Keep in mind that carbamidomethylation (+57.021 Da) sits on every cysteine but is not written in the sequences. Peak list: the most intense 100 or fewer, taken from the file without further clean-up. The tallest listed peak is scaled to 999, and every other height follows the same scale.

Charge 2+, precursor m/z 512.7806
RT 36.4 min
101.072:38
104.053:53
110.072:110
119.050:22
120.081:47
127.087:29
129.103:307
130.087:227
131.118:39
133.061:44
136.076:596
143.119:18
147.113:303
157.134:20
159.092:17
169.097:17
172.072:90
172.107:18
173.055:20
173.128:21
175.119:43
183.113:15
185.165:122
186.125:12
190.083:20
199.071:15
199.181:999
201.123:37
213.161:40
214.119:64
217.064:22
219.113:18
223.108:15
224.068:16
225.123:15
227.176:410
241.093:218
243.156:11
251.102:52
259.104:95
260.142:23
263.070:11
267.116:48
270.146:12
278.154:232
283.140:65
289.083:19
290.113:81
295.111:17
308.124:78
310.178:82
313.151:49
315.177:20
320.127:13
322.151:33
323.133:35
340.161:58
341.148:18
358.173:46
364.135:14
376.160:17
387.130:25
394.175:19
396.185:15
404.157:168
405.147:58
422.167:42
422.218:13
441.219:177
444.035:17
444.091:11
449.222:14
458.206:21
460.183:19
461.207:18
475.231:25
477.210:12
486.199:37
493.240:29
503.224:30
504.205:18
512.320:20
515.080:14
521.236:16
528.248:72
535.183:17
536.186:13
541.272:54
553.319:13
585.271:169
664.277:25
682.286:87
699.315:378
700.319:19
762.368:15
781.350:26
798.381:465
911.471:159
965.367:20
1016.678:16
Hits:
1. ILVNGSYMK [0.99]
PTMs: none
Monoisotopic mass: 1023.5423 Da
Precursor error: +4.2 ppm
Bonds covered: 8 of 8
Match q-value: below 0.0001
Precursor neutral mass: 1023.547 Da
Order not fixed by the main ion series: none
Interpreted peaks: imm(M) (104.053); y1-H2O (129.103); y1-NH3 (130.087); imm(Y) (136.076); y1 (147.113); int NG (172.072); int LV-CO (185.165); int VN-CO (186.125); a2 (199.181); int LV (213.161); int VN (214.119); int SY-CO (223.108); b2 (227.176); int NGS-H2O (241.093); int SY (251.102); int NGS (259.104); y2-H2O (260.142); int YM-CO (267.116); y2 (278.154); int GSY-H2O (290.113); int YM (295.111); int GSY (308.124); int VNGS (358.173); int NGSY (422.167); y3 (441.219); y4 (528.248); y5 (585.271); y6-NH3 (682.286); y6 (699.315); y6 13C (700.319); y7-NH3 (781.350); y7 (798.381); y8 (911.471)

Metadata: Sample details: material: cell pellet. Digestion protease: trypsin. The data come from Q Exactive.